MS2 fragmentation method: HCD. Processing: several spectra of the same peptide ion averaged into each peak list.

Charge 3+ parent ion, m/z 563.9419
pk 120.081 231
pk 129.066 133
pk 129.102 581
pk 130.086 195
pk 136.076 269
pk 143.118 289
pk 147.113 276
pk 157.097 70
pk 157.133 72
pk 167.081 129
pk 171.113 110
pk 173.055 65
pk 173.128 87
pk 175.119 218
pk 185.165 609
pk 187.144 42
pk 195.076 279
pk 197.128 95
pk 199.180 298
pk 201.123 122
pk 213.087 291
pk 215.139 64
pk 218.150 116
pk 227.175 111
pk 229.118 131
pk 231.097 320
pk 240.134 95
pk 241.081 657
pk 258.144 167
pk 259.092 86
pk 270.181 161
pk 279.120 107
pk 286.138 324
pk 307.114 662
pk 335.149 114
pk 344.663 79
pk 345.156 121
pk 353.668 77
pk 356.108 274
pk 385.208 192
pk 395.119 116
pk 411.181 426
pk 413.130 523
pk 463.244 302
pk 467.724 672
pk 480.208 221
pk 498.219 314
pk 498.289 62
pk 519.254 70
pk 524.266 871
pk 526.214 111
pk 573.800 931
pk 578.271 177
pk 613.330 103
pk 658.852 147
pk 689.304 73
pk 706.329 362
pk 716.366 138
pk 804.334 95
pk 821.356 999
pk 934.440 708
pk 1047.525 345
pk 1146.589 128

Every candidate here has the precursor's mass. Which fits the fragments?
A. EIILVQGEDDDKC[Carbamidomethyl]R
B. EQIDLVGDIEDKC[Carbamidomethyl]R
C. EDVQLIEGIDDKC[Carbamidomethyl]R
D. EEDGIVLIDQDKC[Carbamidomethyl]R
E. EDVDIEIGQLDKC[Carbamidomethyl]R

EEDGIVLIDQDKC[Carbamidomethyl]R, option D. b and y ions matched: 4 for A, 4 for B, 4 for C, 17 for D and 4 for E.

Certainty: very strong, 99%
Labelled peaks:
m/z 175.119: y1
m/z 335.149: y2
m/z 463.244: y3
m/z 578.271: y4
m/z 706.329: y5
m/z 353.668: y5²⁺
m/z 821.356: y6
m/z 411.181: y6²⁺
m/z 934.440: y7
m/z 467.724: y7²⁺
m/z 1047.525: y8
m/z 524.266: y8²⁺
m/z 1146.589: y9
m/z 573.800: y9²⁺
m/z 658.852: y11²⁺
m/z 716.366: y12²⁺
m/z 259.092: b2
m/z 689.304: y5-NH3
m/z 344.663: y5-H2O²⁺
m/z 345.156: y5-NH3²⁺
m/z 804.334: y6-NH3
m/z 241.081: b2-H2O
m/z 356.108: b3-H2O
m/z 413.130: b4-H2O
m/z 526.214: b5-H2O
m/z 231.097: a2
m/z 143.118: internal-GI-CO
m/z 171.113: internal-GI
m/z 173.055: internal-DG
m/z 199.180: internal-LI-CO
m/z 201.123: internal-ID-CO
m/z 227.175: internal-LI
m/z 229.118: internal-ID
m/z 270.181: internal-GIV
m/z 286.138: internal-DGI
m/z 385.208: internal-DGIV